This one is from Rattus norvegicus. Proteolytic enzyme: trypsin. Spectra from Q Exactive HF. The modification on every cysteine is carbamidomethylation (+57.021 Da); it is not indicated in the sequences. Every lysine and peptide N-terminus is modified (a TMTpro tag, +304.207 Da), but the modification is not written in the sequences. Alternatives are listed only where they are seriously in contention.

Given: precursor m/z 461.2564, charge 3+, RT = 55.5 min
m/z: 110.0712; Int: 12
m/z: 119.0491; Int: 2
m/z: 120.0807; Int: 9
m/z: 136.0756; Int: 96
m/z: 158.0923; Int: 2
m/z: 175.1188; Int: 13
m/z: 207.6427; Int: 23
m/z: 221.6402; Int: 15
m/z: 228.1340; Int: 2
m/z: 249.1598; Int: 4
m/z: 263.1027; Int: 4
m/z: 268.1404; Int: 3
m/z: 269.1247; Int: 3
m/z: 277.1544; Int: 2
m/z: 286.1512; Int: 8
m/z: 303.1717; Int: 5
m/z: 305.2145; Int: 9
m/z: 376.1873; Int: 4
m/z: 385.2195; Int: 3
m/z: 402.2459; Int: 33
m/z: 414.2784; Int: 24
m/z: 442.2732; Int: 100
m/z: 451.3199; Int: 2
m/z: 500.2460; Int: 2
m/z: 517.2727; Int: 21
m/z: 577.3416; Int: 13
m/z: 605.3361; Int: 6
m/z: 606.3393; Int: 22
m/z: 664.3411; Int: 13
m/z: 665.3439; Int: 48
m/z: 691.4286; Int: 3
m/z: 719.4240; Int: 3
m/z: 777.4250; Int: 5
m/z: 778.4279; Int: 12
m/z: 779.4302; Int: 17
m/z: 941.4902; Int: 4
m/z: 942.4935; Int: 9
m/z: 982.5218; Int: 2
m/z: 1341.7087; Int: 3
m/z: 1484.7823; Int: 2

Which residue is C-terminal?
The residue is arginine (R).

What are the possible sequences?
#1 HYLFDVQR [0.99]

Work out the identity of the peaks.
y(1): 175.1188
y(3): 402.2459
y(4): 517.2727
y(5): 664.3411
y(6): 777.4250
b(1): 442.2732
b(1)++: 221.6402
b(2): 605.3361
y(1)-NH3: 158.0923
y(2)-NH3: 286.1512
y(3)-NH3: 385.2195
y(4)-NH3: 500.2460
a(1): 414.2784
a(2): 577.3416
int(VQ): 228.1340
int(YL-CO): 249.1598
int(FD): 263.1027
int(YL): 277.1544
int(LFD): 376.1873
immonium H: 110.0712
immonium F: 120.0807
immonium Y: 136.0756
intact tag: 305.2145

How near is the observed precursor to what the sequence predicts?
m/z (calc) = 461.2564; error = -0.1 ppm.

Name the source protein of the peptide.
ATP synthase peripheral stalk subunit b, mitochondrial (Atp5pb, P19511), residues 164 to 171.

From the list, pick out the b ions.
b1 and b2.